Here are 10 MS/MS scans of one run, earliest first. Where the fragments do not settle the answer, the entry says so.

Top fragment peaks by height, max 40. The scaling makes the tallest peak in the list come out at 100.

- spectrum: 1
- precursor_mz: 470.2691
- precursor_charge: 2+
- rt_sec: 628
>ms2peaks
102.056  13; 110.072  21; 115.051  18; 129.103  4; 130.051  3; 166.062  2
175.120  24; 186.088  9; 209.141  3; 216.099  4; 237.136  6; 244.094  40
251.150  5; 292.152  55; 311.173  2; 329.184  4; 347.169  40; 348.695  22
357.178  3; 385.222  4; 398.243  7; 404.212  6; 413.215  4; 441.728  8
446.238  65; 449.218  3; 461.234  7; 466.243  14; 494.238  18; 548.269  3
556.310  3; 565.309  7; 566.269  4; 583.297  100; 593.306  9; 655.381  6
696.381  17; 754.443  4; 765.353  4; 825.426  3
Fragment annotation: 398.243 is y4 | 556.310 is y6 +AS | 655.381 is y7 +V | 754.443 is y8 +V | 186.088 is b2 +GQ | 129.103 is y1-H2O
Suggested sequence: GQVVASPPGK
Probability correct: 60%
Lower-ranked matches: something else (prob. 40%)
Likely interfering peptide: GGEIHVGDR [z=2] - 115.051 is b2 | 175.120 is y1 | 244.094 is b3 | 347.169 is y3 | 357.178 is b4 | 446.238 is y4 | 494.238 is b5 | 583.297 is y5 | 593.306 is b6 | 696.381 is y6 | 765.353 is b8 | 825.426 is y7

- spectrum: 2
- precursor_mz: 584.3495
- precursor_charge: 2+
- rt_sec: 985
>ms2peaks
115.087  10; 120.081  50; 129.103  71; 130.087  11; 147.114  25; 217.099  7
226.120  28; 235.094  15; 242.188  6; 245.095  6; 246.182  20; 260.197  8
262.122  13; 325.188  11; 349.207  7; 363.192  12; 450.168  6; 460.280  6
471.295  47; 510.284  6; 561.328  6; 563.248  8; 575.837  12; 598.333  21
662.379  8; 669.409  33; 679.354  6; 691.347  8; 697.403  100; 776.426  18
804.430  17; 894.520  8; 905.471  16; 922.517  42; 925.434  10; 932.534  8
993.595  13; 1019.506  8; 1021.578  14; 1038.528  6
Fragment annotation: 147.114 is y1 +K | 246.182 is y2 +V | 471.295 is y4 +PQ | 598.333 is b6 | 697.403 is b7 +V | 349.207 is b7 2+ | 922.517 is b9 +PQ | 1021.578 is b10 +V | 129.103 is y1-H2O | 130.087 is y1-NH3 | 669.409 is a7 | 894.520 is a9 | 993.595 is a10 | 575.837 is precursor-NH3 2+ | 226.120 is internal PQ | 325.188 is internal VPQ
Suggested sequence: REGLAAVPQVK
Probability correct: 85%
Lower-ranked matches: something else (prob. 15%)
Order taken from the database: R1-A6, P8-Q9
Likely interfering peptide: FNENTTAELK [z=2] - 260.197 is y2 | 262.122 is b2 | 460.280 is y4 | 561.328 is y5 | 662.379 is y6 | 1019.506 is y9

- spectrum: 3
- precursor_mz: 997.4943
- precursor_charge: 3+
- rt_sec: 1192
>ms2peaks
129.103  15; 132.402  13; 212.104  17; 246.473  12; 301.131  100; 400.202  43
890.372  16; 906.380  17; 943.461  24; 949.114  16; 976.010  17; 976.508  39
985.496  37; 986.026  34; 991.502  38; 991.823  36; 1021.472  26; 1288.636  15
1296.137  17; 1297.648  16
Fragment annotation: none made
Suggested sequence: unknown

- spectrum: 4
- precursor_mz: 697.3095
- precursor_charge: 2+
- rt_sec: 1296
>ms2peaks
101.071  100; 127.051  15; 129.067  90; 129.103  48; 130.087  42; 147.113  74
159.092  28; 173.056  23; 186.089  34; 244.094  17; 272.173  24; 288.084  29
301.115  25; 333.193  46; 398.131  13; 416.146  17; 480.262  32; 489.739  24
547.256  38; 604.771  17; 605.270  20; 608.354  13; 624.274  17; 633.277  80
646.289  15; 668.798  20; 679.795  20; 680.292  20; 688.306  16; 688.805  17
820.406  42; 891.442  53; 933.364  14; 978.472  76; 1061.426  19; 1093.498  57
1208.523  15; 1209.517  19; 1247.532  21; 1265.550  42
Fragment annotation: none made
Suggested sequence: no peptide assigned

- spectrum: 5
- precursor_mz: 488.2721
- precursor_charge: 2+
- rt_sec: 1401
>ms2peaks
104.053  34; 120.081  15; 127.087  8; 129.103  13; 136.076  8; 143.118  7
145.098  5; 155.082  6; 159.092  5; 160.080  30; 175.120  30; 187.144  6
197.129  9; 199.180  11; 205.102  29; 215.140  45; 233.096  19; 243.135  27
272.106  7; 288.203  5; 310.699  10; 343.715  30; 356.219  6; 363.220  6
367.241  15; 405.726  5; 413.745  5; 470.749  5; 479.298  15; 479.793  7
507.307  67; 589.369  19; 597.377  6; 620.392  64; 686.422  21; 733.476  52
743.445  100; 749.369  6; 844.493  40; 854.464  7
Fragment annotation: 175.120 is y1 +R | 288.203 is y2 +L | 589.369 is y5 +TSI | 686.422 is y6 +P | 343.715 is y6 2+ | 743.445 is y7 +G | 844.493 is y8 +T | 233.096 is b2 +MT | 363.220 is y7-H2O 2+ | 413.745 is y8-H2O 2+ | 272.106 is b3-H2O | 205.102 is a2 | 127.087 is internal GP-CO | 155.082 is internal GP | 104.053 is imm. M
Suggested sequence: MTGPTSILR
Probability correct: 98%
Lower-ranked matches: none in contention
Order taken from the database: T5-I7

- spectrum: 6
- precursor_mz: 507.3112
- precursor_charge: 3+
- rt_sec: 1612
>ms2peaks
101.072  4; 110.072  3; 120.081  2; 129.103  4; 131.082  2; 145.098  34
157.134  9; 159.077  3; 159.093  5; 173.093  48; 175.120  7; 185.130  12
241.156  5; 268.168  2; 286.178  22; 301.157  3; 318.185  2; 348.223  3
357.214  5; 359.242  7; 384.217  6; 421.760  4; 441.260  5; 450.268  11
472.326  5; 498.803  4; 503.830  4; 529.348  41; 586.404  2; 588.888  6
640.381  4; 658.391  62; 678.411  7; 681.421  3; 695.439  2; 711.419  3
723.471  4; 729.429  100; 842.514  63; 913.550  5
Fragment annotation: 175.120 is y1 +R | 586.404 is y5 | 723.471 is y6 +H | 503.830 is y9 2+ +ALV | 588.888 is y11 2+ +GL | 681.421 is y13 2+ +GQ | 159.077 is b2 +GT | 131.082 is a2 | 101.072 is imm. Q | 110.072 is imm. H
Suggested sequence: GTGQGLALVHGILKR
Probability correct: 75%
Lower-ranked matches: something else (prob. 25%)

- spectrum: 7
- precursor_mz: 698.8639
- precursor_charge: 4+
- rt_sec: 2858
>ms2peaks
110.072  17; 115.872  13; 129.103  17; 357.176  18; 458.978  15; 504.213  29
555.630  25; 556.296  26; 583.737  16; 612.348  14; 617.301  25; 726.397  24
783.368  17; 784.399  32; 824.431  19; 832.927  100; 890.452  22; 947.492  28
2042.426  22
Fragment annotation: 784.399 is y14 2+ | 832.927 is y15 2+ +P | 555.630 is y15 3+ | 890.452 is y16 2+ +D | 357.176 is b3 +NEL | 504.213 is b4 +M[Oxidation] | 617.301 is b5 +L | 129.103 is y1-H2O | 824.431 is y15-NH3 2+ | 783.368 is b7-H2O | 110.072 is imm. H
Suggested sequence: NELM[Oxidation]LPSVLDPWASHALYEAAHLAK
Probability correct: 90%
Lower-ranked matches: none in contention
Order taken from the database: N1-L3, P6-L9, W12-K25

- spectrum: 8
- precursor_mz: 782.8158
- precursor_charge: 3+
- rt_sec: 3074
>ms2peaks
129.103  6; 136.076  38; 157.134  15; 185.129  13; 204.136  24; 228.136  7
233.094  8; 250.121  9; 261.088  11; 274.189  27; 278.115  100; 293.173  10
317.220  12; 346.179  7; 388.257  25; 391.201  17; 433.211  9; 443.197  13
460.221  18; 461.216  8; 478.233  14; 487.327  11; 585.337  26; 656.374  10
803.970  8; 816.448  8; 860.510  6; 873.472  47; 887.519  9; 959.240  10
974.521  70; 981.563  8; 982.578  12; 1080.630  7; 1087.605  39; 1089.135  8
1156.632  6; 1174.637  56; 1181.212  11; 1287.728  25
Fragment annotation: none made
Suggested sequence: not identified
Part of the spectrum fits: YNLSLTGDDVVALGK [z=2] - 204.136 is y2 | 278.115 is b2 | 317.220 is y3 | 388.257 is y4 | 391.201 is b3 | 478.233 is b4 | 487.327 is y5 | 816.448 is y8 | 873.472 is y9 | 974.521 is y10 | 1087.605 is y11 | 1174.637 is y12

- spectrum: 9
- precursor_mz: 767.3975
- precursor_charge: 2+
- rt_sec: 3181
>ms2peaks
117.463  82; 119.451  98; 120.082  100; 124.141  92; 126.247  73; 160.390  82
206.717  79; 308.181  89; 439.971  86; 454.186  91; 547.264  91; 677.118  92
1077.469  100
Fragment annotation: 547.264 is b5 | 120.082 is imm. F
Suggested sequence: RFGDASAGLQQEVR
Probability correct: 35%
Lower-ranked matches: something else (prob. 65%)

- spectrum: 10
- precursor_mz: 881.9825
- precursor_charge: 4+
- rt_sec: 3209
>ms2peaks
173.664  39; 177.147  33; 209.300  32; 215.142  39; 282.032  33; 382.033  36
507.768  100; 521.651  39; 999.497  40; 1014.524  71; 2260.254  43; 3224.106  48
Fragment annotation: 507.768 is y10 2+ | 1014.524 is b9 | 215.142 is a2
Suggested sequence: EIYPATPEILAALLHPIAPDLTGNPGETDVAVAR
Probability correct: 60%
Lower-ranked matches: something else (prob. 40%)

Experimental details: Sample details: material: cells; genotype: wild type; treatment: electron donor: methanol; dose: 20 mM; medium: sulfate basal medium with cobalt and vitamin B12; time: mid-exponential phase. Protease for the digest: trypsin. Fragmentation was carried out by HCD, with Orbitrap Exploris 480 as the instrument.